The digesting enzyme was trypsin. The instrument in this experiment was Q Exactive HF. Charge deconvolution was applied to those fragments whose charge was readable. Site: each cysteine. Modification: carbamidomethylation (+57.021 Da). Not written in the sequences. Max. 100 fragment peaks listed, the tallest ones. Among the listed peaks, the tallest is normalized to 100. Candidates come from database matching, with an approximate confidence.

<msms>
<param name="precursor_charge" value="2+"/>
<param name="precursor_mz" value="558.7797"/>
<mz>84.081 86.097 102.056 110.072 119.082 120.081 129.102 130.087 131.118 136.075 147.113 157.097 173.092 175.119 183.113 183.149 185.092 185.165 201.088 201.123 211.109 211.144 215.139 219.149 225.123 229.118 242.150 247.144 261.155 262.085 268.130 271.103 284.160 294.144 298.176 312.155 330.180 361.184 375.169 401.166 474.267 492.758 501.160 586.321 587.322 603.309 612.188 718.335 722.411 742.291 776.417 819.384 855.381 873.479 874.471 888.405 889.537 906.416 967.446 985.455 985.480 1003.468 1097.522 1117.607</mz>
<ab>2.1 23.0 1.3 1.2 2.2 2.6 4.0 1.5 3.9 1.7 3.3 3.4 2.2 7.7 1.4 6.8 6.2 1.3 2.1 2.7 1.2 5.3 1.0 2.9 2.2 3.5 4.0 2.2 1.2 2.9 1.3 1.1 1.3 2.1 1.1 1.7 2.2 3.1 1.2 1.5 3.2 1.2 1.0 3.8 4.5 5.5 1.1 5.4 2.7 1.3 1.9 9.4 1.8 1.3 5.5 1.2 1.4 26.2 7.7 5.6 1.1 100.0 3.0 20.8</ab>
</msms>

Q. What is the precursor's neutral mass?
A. The value is 1115.545 Da, the product of (m/z − 1.00728) and 2.

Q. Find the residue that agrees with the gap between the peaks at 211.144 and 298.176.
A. Delta = 87.032; match: serine (S) (residue mass 87.032).

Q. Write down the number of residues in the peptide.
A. The peptide has 10 residues.

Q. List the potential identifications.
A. IPSTDEIADR
How sure: confident, 98%

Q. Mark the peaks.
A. 86.097 (Imm-L/I) | 102.056 (Imm-E) | 157.097 (int. PS-CO) | 175.119 (y1+) | 183.149 (a2+) | 185.092 (int. PS) | 211.144 (b2+) | 298.176 (b3+) | 361.184 (y3+) | 401.166 (int. PSTD) | 474.267 (y4+) | 603.309 (y5+) | 718.335 (y6+) | 819.384 (y7+) | 888.405 (y8-H2O+) | 906.416 (y8+) | 985.455 (y9-H2O+) | 1003.468 (y9+)

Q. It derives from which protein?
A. 5-methyltetrahydropteroyltriglutamate--homocysteine methyltransferase 2 (MS2, Q9SRV5), residues 705 to 714; it is shared, with other genes numbering 2.